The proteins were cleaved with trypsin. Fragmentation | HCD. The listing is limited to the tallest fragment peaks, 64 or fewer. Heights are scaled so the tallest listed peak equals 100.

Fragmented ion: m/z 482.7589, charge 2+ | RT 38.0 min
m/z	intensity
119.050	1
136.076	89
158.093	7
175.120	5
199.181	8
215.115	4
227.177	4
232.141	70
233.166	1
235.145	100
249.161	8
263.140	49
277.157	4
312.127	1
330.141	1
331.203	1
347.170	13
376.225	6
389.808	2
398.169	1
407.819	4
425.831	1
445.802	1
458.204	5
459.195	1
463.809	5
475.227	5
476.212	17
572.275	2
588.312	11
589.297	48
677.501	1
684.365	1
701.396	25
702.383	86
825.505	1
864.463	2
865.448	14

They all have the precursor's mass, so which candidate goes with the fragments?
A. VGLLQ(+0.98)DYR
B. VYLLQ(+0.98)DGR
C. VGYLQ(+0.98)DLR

Result: B, VYLLQ(+0.98)DGR. The matched b and y ions number 2 for A, 9 for B and 2 for C.

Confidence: 99%
Ions assigned: 175.12 -> y1 +R; 232.14 -> y2 +G; 347.17 -> y3 +D; 476.21 -> y4 +Q(+0.98); 589.30 -> y5 +L; 702.38 -> y6 +L; 865.45 -> y7 +Y; 263.14 -> b2 +VY; 376.23 -> b3 +L; 158.09 -> y1-NH3; 215.12 -> y2-NH3; 330.14 -> y3-NH3; 458.20 -> y4-H2O; 572.28 -> y5-NH3; 684.37 -> y6-H2O; 235.15 -> a2; 199.18 -> int. LL-CO; 227.18 -> int. LL; 249.16 -> int. YL-CO; 277.16 -> int. YL; 136.08 -> Y immonium